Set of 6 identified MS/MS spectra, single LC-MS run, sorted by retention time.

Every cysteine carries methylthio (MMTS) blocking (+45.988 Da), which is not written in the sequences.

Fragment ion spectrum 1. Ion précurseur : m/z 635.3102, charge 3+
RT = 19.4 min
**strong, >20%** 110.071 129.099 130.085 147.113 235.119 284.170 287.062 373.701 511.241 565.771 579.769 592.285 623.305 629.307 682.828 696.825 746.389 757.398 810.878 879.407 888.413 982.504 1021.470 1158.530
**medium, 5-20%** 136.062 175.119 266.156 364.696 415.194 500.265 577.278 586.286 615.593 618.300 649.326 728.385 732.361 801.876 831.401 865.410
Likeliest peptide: EERPHSLGDHPHVEHK (prob. 90%)
PTMs: none; Formula: C81H122N28O26; Bonds covered: 6 of 15; Precursor neutral mass: 1902.909 Da
Fragment assignments: 629.31 precursor-H2O+++; 110.07 immonium H; 1021.47 b9+; 810.88 b14++; 746.39 y6+; 1158.53 b10+; 147.11 y1+; 696.83 b12++; 579.77 b10++; 373.70 y6++; 235.12 int PH; 879.41 b15++; 284.17 y2+; 130.09 y1-NH3+; 511.24 b9++; 364.70 y6-H2O++; 415.19 b3+; 801.88 b14-H2O++; 728.39 y6-H2O+

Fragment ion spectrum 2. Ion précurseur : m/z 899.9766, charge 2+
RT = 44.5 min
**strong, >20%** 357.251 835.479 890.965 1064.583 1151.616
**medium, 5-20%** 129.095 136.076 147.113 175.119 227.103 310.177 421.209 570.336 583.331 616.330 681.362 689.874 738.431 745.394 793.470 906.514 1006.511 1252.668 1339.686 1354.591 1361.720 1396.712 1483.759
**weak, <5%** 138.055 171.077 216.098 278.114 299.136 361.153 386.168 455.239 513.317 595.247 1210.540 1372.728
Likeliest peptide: RSPNKPLPELNDQYK (prob. 90%)
PTMs: none; Formula: C79H127N23O25; Bonds covered: 6 of 14; Precursor neutral mass: 1797.939 Da
Fragment assignments: 890.97 precursor-H2O++; 1361.72 b12+; 745.39 b13++; 793.47 b7+; 681.36 b12++; 147.11 y1+; 583.33 b5+; 310.18 y2+; 136.08 immonium Y; 421.21 y3-NH3+; 299.14 int SPN; 455.24 b4+

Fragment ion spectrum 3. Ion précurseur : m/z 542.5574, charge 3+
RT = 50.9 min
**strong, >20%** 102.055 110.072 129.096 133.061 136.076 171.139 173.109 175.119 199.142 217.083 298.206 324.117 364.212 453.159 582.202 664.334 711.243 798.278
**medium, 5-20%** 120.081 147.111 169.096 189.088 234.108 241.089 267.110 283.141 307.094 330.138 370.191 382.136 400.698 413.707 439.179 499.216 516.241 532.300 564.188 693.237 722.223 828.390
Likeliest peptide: IIHEDGYSEEECR (prob. 99%)
PTMs: only the fixed ones; Formula: C66H100N18O26S2; Bonds covered: 6 of 12; Precursor neutral mass: 1624.650 Da
Fragment assignments: 136.08 immonium Y; 582.20 y4+; 110.07 immonium H; 324.12 y2+; 102.06 immonium E; 798.28 y6+; 711.24 y5+; 453.16 y3+; 175.12 y1+; 828.39 b7+; 693.24 y5-H2O+; 564.19 y4-H2O+; 382.14 int HED

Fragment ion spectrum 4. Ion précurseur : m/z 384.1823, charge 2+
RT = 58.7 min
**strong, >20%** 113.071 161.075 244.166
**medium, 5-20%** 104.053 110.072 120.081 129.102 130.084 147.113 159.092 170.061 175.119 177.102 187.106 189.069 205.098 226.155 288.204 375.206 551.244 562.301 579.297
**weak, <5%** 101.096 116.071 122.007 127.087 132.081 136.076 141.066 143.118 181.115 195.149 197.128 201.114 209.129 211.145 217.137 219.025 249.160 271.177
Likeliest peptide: GMGFMPK (prob. 95%)
PTMs: none; Formula: C34H54N8O8S2; Bonds covered: 4 of 6; Precursor neutral mass: 766.350 Da
Fragment assignments: 244.17 y2+; 161.08 a2+; 104.05 immonium M; 579.30 y5+; 120.08 immonium F; 129.10 y1-H2O+; 147.11 y1+; 226.16 y2-H2O+; 205.10 int GF; 375.21 y3+; 177.10 int GF-CO; 189.07 b2+

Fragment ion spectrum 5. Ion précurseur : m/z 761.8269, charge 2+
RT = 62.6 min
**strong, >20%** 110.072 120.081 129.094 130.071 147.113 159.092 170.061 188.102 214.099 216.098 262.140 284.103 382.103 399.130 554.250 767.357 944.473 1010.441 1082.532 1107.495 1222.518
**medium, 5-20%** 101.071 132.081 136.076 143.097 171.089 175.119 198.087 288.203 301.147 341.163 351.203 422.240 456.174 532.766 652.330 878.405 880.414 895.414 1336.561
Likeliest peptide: WNDPDQDTEAGFK (prob. 99%)
PTMs: none; Formula: C66H91N17O25; Bonds covered: 10 of 12; Precursor neutral mass: 1521.639 Da
Fragment assignments: 159.09 immonium W; 1107.50 y10+; 120.08 immonium F; 284.10 b2-NH3+; 399.13 b3-NH3+; 554.25 y10++; 1222.52 y11+; 147.11 y1+; 1010.44 y9+; 767.36 y7+; 652.33 y6+; 422.24 y4+; 895.41 y8+; 1336.56 y12+; 351.20 y3+; 456.17 int DPDQ; 101.07 immonium Q

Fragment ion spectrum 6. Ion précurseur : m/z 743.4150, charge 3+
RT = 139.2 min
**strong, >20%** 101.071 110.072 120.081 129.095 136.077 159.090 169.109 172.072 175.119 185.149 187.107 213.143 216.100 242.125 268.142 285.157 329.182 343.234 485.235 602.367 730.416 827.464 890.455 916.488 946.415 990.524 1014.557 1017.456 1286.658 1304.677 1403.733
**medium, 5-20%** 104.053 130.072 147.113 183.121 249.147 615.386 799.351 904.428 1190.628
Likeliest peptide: NGIVLSQLVNSLYPDGSKPVK (prob. 99%)
PTMs: none; Formula: C100H166N26O31; Bonds covered: 11 of 20; Precursor neutral mass: 2227.223 Da
Fragment assignments: 827.46 y8+; 172.07 b2+; 136.08 immonium Y; 285.16 b3+; 990.52 y9+; 1304.68 y12+; 101.07 immonium Q; 329.18 int LSQ; 343.23 y3+; 730.42 y7+; 1286.66 y12-H2O+; 485.24 int PDGSK; 1403.73 y13+; 147.11 y1+; 615.39 y6+; 1190.63 y11+

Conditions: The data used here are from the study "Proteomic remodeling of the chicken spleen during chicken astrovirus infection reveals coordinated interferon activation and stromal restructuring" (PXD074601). The sample was taken from Gallus gallus. Sample details: strain: specific-pathogen-free White Leghorn; material: spleen; time: 4 days post-infection. Enzyme: trypsin. Acquired on Q Exactive.